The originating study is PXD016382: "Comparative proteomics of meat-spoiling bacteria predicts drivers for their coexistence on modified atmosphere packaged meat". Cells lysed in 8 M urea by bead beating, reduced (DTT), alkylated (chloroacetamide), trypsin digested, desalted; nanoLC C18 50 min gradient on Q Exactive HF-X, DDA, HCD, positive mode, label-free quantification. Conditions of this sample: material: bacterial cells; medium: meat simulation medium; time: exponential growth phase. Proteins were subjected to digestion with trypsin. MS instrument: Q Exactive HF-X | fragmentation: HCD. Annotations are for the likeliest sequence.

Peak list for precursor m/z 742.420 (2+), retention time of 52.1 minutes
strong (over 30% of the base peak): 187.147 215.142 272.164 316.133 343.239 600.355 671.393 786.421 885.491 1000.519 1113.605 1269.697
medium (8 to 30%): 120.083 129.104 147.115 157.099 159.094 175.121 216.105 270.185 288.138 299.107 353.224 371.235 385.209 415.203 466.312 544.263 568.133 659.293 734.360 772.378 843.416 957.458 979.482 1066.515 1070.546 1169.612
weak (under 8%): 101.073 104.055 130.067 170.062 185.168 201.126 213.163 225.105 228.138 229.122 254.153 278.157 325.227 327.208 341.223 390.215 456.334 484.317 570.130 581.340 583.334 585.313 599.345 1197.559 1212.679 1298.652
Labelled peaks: 175.121 is y1, 390.215 is y3, 600.355 is y5, 671.393 is y6, 786.421 is y7, 885.491 is y8, 1000.519 is y9, 1113.605 is y10, 1212.679 is y11, 1269.697 is y12, 215.142 is b2, 272.164 is b3, 371.235 is b4, 484.317 is b5, 599.345 is b6, 254.153 is b3-H2O, 353.224 is b4-H2O, 466.312 is b5-H2O, 581.340 is b6-H2O, 187.147 is a2, 343.239 is a4, 129.104 is int. GV-CO, 157.099 is int. GV, 185.168 is int. VL-CO, 201.126 is int. LD-CO, 213.163 is int. VL, 229.122 is int. LD, 270.185 is int. IGV
Sequence: TIGVLDVDAPITNR
Match confidence: 99%
Modified residues: none
Elemental formula: C64H110N18O22
Explained intensity: 68%
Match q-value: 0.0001
Neutral mass: 1482.825 Da
Order taken from the database: T1-I2, P10-I11, T12-N13